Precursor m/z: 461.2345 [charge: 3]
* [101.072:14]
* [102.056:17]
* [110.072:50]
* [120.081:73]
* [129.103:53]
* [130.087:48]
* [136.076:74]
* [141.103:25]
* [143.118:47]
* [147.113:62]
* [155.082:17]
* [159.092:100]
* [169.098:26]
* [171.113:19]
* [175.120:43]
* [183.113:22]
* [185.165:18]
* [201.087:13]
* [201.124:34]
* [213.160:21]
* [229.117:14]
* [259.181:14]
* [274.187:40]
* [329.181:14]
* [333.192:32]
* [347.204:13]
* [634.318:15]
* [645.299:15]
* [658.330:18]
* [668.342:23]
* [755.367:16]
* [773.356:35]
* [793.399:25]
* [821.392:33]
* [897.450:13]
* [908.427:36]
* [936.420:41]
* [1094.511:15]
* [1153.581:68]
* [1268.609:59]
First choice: LDFRPEQYWK - good, 90%
Modifications: none
Calculated mass: 1380.6826 Da
Bond coverage: 4 of 9
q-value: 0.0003
Source protein: L,D-transpeptidase LppS (lppS6, A0ABY3Z6Q7)
Taxon: Streptomyces rimosus
Observed mass: 1380.682 Da
Order taken from the database: F3-Y8
Peak labels:
* [101.072:14] Q immonium
* [102.056:17] E immonium
* [110.072:50] unknown
* [120.081:73] F immonium
* [129.103:53] y1-18
* [130.087:48] y1-17
* [136.076:74] Y immonium
* [141.103:25] unknown
* [143.118:47] unknown
* [147.113:62] y1
* [155.082:17] unknown
* [159.092:100] W immonium
* [169.098:26] unknown
* [171.113:19] unknown
* [175.120:43] unknown
* [183.113:22] unknown
* [185.165:18] unknown
* [201.087:13] unknown
* [201.124:34] a2
* [213.160:21] unknown
* [229.117:14] b2
* [259.181:14] unknown
* [274.187:40] unknown
* [329.181:14] unknown
* [333.192:32] y2
* [347.204:13] unknown
* [634.318:15] unknown
* [645.299:15] unknown
* [658.330:18] unknown
* [668.342:23] unknown
* [755.367:16] unknown
* [773.356:35] unknown
* [793.399:25] unknown
* [821.392:33] unknown
* [897.450:13] unknown
* [908.427:36] unknown
* [936.420:41] unknown
* [1094.511:15] unknown
* [1153.581:68] y8
* [1268.609:59] y9

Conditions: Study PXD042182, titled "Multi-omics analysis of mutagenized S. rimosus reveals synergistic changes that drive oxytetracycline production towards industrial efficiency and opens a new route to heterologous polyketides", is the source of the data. organism=Streptomyces rimosus subsp. rimosus. Peptides were generated by digestion with trypsin. Measurements were performed with Q Exactive HF as the instrument. Processing: isotope clusters collapsed and converted to charge 1; other peaks left as measured.